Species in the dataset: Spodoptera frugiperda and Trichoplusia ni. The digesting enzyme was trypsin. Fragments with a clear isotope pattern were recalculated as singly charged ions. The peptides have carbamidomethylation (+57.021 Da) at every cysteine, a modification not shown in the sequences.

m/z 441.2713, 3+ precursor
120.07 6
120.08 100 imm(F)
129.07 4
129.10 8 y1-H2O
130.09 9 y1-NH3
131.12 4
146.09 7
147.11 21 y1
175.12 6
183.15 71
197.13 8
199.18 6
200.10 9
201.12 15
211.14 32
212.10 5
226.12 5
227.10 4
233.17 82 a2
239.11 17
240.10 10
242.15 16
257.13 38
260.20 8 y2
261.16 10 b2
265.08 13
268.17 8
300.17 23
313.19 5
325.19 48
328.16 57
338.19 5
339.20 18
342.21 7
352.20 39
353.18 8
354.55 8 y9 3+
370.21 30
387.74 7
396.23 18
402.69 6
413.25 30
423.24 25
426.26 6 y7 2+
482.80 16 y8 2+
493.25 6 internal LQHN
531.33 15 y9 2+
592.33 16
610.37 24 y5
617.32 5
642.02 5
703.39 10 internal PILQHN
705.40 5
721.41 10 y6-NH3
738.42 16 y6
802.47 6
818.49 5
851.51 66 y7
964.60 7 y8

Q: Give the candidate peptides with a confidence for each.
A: FLPILQHNVLK - 0.99